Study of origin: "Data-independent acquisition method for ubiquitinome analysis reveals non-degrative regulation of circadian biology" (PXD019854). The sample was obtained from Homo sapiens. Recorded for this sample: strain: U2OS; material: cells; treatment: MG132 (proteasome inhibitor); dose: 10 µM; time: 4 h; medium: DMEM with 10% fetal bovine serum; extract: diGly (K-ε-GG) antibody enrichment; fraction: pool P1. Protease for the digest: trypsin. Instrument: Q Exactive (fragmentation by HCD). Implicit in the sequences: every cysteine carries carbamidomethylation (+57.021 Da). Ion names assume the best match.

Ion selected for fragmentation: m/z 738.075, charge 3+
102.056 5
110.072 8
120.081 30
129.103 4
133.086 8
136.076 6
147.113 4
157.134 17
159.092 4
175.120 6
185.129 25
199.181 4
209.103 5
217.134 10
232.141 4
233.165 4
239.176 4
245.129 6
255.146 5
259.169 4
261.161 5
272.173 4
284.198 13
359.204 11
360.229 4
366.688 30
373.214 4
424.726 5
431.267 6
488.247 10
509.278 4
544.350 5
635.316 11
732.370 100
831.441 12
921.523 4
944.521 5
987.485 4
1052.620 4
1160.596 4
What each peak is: imm(E) = 102.056, imm(F) = 120.081, a2 = 157.134, y1 = 175.120, b2 = 185.129, PF-CO internal = 217.134, FL-CO internal = 233.165, PF internal = 245.129, y2-NH3 = 255.146, FL internal = 261.161, y2 = 272.173, b3 = 284.198, y3 = 359.204, LVF internal = 360.229, y6²⁺ = 366.688, b4 = 431.267, y4 = 488.247, FLFT internal = 509.278, b5 = 544.350, y5 = 635.316, y6 = 732.370, y7 = 831.441, b8-H2O = 921.523, y8 = 944.521, b9 = 1052.620, y10 = 1160.596
Candidates, best first:
1. ALVFLFTFLSELVPFESPR: 0.99
Mods: none
Explained intensity: 83%
Cleavages seen: 13 of 18
Protein: Fanconi anemia group A protein (FANCA, O15360)
Taxon: Homo sapiens
Order taken from the database: A1-L2, F6-L9, S10-E11